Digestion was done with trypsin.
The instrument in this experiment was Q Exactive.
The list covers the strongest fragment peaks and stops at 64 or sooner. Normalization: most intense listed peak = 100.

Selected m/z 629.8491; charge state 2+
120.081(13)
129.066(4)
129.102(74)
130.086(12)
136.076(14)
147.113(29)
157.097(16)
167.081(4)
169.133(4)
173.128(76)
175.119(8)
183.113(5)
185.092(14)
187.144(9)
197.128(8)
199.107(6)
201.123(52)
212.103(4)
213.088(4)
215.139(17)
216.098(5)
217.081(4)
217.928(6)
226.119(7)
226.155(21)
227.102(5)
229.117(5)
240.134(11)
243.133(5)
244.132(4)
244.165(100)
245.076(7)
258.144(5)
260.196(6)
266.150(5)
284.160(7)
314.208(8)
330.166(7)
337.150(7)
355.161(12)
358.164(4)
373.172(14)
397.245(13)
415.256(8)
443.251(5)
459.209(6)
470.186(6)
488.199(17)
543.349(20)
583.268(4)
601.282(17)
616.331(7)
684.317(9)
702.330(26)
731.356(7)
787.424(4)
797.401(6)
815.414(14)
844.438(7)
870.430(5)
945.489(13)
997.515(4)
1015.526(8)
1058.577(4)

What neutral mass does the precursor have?
It is 1257.684 Da, since (m/z − 1.00728) × 2 gives that value.

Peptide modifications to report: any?
Modifications to report: none.

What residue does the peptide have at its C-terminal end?
That is lysine (K).

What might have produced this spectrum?
SLLTLDEKDPK (very high, 99%)

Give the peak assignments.
y1 +K (147.11); y2 +P (244.17); y5 +EKD (616.33); y6 +D (731.36); y7 +L (844.44); y8 +T (945.49); y9 +L (1058.58); b2 +SL (201.12); b3 +L (314.21); b4 +T (415.26); b9 (1015.53); y1-H2O (129.10); y1-NH3 (130.09); y2-H2O (226.16); b2-H2O (183.11); b4-H2O (397.25); b9-H2O (997.52); a2 (173.13); internal LT-CO (187.14); internal LT-H2O (197.13); internal DP (213.09); internal LT (215.14); internal DE-CO (217.08); internal LD (229.12); internal EK-H2O (240.13); internal DE (245.08); internal EK (258.14); internal TLD (330.17); internal LTLD (443.25); internal TLDE (459.21); internal DEKD (488.20)
Probable second peptide in the scan: SPSTVEDPSVLK, 2+, precursor 629.83. Ions: b2 (185.09); y2 (260.20); b4 (373.17); y5 (543.35); b6 (601.28); y7 (787.42)